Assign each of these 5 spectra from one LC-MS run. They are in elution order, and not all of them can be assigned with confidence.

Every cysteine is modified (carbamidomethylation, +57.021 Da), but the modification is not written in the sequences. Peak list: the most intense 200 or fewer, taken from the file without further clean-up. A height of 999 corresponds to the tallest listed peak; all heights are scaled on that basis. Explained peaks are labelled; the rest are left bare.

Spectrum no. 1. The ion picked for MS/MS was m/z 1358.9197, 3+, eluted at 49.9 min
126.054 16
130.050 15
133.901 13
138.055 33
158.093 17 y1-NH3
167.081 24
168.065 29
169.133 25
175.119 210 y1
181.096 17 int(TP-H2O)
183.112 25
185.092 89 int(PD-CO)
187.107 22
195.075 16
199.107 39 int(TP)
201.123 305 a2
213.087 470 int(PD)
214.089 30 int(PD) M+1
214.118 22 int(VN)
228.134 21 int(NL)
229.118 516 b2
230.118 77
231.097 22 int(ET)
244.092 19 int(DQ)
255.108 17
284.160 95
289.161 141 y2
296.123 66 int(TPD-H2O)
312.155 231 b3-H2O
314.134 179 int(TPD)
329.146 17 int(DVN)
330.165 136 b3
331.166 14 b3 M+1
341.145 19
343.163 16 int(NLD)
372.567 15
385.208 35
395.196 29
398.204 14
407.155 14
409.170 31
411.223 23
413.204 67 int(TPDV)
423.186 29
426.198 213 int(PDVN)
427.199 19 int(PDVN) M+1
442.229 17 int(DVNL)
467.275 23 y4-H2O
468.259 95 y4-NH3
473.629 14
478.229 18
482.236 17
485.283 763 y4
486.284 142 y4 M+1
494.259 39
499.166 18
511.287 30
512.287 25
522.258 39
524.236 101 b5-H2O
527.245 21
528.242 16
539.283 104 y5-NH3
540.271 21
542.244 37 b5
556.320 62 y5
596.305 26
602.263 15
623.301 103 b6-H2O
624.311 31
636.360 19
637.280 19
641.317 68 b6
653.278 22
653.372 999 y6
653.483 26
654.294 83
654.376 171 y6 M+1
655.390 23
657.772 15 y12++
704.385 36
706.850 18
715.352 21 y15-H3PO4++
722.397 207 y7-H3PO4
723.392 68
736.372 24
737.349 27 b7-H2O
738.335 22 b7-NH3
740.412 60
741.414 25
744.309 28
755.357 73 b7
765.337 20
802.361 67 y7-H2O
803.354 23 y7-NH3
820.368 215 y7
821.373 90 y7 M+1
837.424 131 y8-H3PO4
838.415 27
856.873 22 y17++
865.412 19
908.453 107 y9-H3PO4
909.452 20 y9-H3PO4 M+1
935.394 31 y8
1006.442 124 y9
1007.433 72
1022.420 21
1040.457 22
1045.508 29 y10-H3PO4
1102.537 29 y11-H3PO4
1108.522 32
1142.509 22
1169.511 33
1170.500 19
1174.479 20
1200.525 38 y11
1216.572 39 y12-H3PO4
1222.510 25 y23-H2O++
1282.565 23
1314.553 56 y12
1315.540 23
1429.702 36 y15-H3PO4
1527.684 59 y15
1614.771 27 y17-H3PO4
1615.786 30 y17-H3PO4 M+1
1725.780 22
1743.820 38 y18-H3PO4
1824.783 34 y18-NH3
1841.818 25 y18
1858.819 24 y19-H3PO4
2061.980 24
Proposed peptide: VETPDVNLDQEEEIQM[+15.9949]ETDEGQGGVNGHADS[+79.9663]PAPVNR isolated at M+2, confident
Chemical formula: C162H255N48O71PS | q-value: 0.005

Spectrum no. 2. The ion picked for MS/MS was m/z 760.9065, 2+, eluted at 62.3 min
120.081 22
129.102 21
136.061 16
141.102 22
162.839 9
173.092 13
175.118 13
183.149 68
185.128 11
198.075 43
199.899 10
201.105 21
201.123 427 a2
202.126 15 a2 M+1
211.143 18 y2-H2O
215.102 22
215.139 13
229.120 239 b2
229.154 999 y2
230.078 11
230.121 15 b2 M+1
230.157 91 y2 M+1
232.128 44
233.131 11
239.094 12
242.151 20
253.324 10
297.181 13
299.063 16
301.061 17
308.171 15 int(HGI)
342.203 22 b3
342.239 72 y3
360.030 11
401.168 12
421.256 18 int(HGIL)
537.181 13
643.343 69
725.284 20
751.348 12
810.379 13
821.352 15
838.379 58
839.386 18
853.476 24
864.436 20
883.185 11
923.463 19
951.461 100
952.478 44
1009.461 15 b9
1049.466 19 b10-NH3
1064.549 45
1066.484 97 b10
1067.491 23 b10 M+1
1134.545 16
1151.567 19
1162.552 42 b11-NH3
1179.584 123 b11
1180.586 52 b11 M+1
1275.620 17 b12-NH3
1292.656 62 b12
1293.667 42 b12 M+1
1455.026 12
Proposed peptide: DILSSNNQHGILPL, likely

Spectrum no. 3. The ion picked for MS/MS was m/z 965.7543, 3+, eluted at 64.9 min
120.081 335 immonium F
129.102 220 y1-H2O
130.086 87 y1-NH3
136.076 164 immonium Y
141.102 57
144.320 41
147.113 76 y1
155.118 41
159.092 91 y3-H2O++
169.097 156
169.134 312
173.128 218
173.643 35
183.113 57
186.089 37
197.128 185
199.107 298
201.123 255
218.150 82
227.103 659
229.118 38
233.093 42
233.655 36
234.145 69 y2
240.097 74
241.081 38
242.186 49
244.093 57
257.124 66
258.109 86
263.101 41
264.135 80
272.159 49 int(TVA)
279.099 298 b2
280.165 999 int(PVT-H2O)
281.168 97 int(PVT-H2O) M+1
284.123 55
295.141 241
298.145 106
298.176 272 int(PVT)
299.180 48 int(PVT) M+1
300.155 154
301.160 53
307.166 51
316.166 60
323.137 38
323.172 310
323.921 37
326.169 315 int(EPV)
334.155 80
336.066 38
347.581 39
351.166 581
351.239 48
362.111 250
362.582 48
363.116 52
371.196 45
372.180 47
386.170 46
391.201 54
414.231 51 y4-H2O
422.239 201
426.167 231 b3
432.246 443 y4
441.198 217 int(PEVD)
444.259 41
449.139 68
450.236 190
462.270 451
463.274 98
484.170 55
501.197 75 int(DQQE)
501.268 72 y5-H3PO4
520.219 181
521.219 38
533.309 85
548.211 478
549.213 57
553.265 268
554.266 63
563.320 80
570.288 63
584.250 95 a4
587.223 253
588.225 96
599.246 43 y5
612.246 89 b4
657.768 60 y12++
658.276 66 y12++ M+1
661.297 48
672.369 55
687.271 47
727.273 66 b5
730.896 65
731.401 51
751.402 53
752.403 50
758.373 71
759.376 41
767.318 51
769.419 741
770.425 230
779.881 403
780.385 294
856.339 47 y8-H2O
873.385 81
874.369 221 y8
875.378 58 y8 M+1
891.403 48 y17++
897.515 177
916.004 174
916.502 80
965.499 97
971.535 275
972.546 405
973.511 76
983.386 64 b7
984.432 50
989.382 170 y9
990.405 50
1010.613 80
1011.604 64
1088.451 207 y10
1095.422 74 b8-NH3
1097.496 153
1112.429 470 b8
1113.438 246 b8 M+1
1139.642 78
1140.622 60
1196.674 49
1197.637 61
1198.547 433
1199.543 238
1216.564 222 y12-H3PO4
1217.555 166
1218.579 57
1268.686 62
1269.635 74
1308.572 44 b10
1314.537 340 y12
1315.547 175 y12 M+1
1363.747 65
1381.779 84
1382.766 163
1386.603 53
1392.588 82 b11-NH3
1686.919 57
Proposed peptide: YDFWDQQEPVTVAPEVDTSSS[+79.9663]PTSK isolated at M+2, likely / YDFWDQQEPVTVAPEVDTS[+79.9663]SSPTSK isolated at M+2, unlikely / YDFWDQQEPVTVAPEVDT[+79.9663]SSSPTSK isolated at M+2, unlikely / YDFWDQQEPVTVAPEVDTSS[+79.9663]SPTSK isolated at M+2, unlikely
The doubt is over which residue is modified.

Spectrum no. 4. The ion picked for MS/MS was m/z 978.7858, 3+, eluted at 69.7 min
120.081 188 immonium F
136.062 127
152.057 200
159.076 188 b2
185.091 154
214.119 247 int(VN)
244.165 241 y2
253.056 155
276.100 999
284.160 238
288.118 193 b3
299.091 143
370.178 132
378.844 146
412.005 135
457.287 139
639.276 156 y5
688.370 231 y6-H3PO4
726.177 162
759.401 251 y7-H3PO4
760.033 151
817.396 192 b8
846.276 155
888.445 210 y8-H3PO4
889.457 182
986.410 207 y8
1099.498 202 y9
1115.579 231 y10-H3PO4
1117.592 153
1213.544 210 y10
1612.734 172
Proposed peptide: TGESLTVESTDLNDSAVNIEAFVES[+79.9663]PK isolated at M+2, probable
Chemical formula: C121H195N30O52P | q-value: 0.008

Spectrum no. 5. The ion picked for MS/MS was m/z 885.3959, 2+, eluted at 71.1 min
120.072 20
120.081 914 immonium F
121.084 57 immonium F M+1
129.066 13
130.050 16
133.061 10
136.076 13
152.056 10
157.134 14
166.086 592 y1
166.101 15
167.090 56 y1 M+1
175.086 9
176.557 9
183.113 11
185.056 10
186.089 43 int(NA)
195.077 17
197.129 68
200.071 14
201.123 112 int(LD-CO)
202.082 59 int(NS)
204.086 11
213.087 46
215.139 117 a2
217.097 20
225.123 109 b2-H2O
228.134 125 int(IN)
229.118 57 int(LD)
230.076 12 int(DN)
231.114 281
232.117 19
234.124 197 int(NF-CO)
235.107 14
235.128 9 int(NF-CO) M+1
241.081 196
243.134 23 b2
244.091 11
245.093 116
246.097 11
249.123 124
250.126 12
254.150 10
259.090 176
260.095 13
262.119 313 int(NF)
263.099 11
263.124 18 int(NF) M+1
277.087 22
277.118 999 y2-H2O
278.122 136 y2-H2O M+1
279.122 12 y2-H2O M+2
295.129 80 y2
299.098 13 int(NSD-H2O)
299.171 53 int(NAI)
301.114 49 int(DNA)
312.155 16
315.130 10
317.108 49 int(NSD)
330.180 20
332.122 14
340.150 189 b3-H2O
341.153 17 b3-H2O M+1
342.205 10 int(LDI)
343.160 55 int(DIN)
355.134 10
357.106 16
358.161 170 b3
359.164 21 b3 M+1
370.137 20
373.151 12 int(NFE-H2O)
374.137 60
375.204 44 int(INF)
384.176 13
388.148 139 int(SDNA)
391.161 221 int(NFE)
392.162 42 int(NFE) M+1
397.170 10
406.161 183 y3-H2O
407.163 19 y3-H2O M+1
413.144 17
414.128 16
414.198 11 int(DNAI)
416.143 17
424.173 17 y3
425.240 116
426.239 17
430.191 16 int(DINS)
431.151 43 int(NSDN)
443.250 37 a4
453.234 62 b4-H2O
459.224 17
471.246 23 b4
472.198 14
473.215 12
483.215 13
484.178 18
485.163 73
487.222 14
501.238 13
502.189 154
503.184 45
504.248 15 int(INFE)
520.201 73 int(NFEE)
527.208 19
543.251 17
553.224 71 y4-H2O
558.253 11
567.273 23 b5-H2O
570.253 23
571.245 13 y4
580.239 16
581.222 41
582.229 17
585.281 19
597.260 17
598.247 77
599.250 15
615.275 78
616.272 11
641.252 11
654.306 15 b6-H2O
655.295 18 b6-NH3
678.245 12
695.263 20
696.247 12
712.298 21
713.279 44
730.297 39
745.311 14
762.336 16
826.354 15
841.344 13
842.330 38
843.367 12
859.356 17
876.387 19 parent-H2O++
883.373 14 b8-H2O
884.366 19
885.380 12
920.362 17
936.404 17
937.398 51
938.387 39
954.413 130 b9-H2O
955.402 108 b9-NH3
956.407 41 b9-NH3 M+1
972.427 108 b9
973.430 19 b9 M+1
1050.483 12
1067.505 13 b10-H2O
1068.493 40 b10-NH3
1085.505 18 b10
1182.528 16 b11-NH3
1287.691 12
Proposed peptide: ELDINSDNAINFEEF, confident
Chemical formula: C77H112N18O30 | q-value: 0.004

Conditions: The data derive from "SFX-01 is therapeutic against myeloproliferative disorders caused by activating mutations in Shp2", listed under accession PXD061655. Sample species: Mus musculus. The study tests whether the sulforaphane complex SFX-01 inhibits hyperactive Shp2 in a Ptpn11 D61G mouse model of Noonan syndrome. For phosphoproteomics, CD11b+ myeloid bone marrow cells from wild-type or Ptpn11 D61G heterozygous mice were treated with PBS or 10 µM SFX-01 for 2 h, and their phosphopeptides were profiled. Proteins were digested with trypsin. MS used: Q Exactive.